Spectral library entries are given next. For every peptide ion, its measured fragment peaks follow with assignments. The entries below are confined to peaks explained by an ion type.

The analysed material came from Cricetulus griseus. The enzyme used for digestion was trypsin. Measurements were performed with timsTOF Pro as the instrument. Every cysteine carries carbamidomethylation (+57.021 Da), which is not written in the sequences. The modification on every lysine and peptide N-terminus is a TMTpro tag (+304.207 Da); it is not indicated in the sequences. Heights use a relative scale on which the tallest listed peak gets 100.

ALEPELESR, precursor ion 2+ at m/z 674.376
175.121|13.7 "y1"
262.150|4.9 "y2"
376.253|2.0 "b1"
391.198|3.4 "y3"
489.337|2.8 "b2"
504.278|4.2 "y4"
618.380|18.9 "b3"
713.347|11.2 "y6-NH3"
730.375|17.7 "y6"
844.486|6.5 "b5"
1347.742|100.0 "prec"
Confidence: very high

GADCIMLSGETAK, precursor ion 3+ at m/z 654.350
362.236|8.7 "b1"
433.271|15.5 "b2"
451.318|31.1 "y1"
522.355|13.8 "y2"
548.297|34.8 "b3"
623.401|26.1 "y3"
708.328|100.0 "b4"
793.419|14.8 "a5"
809.465|18.7 "y5"
821.411|60.6 "b5"
896.496|24.0 "y6"
952.451|34.5 "b6"
Confidence: very high

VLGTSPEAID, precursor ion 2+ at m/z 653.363
298.141|5.8 "internal-PEA"
314.134|5.6 "internal-SPE"
376.291|5.0 "a1"
404.284|20.7 "b1"
517.367|19.8 "b2"
544.263|4.1 "y5"
574.387|13.7 "b3"
657.427|13.0 "b4-H2O"
675.434|28.7 "b4"
734.473|8.0 "a5"
744.457|56.7 "b5-H2O"
762.469|100.0 "b5"
988.564|18.3 "b7"
1031.605|9.5 "a8"
1059.602|15.6 "b8"
Confidence: very high